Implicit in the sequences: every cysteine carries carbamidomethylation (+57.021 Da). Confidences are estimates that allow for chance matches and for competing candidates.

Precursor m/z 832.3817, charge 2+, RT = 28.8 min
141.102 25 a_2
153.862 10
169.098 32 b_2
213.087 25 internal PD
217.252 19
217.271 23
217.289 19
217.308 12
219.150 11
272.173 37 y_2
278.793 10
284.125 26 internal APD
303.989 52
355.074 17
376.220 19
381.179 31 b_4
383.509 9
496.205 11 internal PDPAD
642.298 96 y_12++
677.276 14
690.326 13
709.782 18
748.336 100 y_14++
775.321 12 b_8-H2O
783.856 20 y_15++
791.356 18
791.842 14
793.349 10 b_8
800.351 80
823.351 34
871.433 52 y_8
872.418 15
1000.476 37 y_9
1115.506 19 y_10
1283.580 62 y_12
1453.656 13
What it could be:
#1 PAPDPADEPNTSAEPR (90%)
Monoisotopic mass: 1662.7485 Da
Intensity explained: 59%
Protein match: Ubiquitin carboxyl-terminal hydrolase (usp5, Q1MT86)
Residues: 390-405
Organism: Danio rerio
Observed mass: 1662.749 Da
Order taken from the database: P3-D4, P5-A6, P9-E14, P15-R16

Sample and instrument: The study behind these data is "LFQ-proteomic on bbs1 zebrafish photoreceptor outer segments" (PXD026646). This one is from Danio rerio. Recorded for this sample: material: photoreceptor outer segments (retina); genotype: bbs1 knockout; time: adult, 5 months; extract: sucrose gradient enriched outer segments. Proteolysis: trypsin. The fragmentation method was HCD, and the measurements were made on Q Exactive HF.